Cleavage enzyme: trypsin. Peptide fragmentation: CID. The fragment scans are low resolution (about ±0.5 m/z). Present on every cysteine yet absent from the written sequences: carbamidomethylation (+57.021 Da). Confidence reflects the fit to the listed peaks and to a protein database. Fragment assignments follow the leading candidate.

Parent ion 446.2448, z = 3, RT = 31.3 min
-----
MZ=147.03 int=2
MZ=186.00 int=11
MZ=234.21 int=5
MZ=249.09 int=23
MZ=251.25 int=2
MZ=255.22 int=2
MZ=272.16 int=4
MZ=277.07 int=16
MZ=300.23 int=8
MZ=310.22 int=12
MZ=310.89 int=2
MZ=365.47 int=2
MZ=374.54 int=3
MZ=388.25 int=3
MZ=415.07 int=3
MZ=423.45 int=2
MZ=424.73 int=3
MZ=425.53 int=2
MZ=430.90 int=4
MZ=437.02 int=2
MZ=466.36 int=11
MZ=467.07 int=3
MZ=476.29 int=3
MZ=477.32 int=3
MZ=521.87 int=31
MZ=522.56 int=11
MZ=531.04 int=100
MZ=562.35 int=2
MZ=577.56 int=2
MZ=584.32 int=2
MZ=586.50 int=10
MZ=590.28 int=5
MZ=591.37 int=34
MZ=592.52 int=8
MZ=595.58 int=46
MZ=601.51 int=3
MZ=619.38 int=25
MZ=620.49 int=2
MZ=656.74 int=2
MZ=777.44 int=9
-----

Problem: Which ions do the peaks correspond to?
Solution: 147.03 is y1+ | 619.38 is y5+ | 310.22 is y5++ | 374.54 is y6++ | 430.90 is y7++ | 466.36 is y8++ | 531.04 is y9++ | 595.58 is y10++ | 277.07 is b2+ | 477.32 is b4+ | 590.28 is b5+ | 586.50 is y10-H2O++ | 388.25 is b3-H2O+ | 249.09 is a2+ | 620.49 is y5+ M+1

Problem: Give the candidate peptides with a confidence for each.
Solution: FEEALKPVFEK
Assignment confidence: 0.99
Runners-up: none

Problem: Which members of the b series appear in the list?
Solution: b2, b4 and b5.

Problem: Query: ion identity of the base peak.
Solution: m/z 531.04 is assigned as y9++, that is, the last 9 residues (EALKPVFEK), charge 2+.

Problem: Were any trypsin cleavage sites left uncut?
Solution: Zero missed sites.

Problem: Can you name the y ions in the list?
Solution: y1, y5, y6, y7, y8, y9 and y10.